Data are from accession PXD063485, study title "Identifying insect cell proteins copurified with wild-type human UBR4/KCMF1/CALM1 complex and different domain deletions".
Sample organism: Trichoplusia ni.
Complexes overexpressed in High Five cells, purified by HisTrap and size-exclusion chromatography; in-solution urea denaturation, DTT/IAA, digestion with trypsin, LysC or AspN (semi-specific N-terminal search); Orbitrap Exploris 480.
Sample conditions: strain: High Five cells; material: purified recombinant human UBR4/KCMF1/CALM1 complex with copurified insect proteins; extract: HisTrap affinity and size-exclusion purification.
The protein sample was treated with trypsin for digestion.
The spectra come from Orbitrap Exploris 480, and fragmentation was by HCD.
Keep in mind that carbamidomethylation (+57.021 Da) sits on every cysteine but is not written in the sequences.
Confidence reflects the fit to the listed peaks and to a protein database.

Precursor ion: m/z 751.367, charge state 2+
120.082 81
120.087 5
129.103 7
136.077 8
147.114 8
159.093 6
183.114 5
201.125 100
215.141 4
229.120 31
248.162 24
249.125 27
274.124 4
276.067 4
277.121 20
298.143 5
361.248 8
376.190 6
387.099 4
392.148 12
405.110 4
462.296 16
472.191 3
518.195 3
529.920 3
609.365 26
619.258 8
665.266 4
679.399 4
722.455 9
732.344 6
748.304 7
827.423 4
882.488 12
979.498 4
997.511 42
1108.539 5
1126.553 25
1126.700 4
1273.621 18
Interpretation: DIFEDCIFTITK
Estimated confidence: 99%
Mods: only the fixed ones
Calculated mass: 1500.7170 Da
Backbone bonds with an ion: 10 of 11
From protein: Pre-mRNA-processing factor 40 homolog A isoform X1 (LOC113497376, A0A7E5VX70)
Organism: Trichoplusia ni
Neutral mass: 1500.719 Da
Ion assignments: F immonium = 120.082, y1-H2O = 129.103, y1 = 147.114, a2 = 201.125, internal TI = 215.141, b2 = 229.120, y2 = 248.162, internal FT = 249.125, internal CI = 274.124, internal DC = 276.067, internal FE = 277.121, y3 = 361.248, b3 = 376.190, internal EDC-H2O = 387.099, internal FED = 392.148, internal EDC = 405.110, y4 = 462.296, internal EDCI = 518.195, y5 = 609.365, y6 = 722.455, y7 = 882.488, y8-H2O = 979.498, y8 = 997.511, y9-H2O = 1108.539, y9 = 1126.553, y10 = 1273.621